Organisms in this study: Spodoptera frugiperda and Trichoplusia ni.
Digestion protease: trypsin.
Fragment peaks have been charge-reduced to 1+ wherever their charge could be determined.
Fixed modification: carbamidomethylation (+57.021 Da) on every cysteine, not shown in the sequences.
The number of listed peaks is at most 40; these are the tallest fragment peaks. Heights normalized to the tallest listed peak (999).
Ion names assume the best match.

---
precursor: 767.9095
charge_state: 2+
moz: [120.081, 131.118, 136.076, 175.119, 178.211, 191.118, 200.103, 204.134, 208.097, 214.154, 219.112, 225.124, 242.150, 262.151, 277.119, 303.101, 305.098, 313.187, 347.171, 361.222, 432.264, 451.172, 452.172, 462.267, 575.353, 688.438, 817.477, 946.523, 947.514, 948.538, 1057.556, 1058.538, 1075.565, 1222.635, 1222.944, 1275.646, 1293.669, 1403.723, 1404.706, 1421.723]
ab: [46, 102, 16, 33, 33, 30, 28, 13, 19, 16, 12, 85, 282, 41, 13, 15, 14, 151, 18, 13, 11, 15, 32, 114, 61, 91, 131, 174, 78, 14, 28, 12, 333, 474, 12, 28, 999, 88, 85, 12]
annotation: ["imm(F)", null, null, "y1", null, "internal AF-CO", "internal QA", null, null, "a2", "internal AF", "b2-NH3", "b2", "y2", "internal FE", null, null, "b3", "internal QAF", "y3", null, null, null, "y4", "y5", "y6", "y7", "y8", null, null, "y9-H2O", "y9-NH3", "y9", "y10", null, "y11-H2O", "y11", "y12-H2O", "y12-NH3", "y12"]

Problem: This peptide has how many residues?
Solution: The peptide is 13 residues long.

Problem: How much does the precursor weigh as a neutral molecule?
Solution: Taking the proton mass 1.00728 off the m/z and then multiplying by 2 gives 1533.804 Da.

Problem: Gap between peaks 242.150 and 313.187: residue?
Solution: Delta = 71.037; match: alanine (A) (residue mass 71.037).

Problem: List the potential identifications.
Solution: IQAFEEELITVSR, probability 99%

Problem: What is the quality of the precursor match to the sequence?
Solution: We calculate m/z 767.9092, so the error is +0.4 ppm.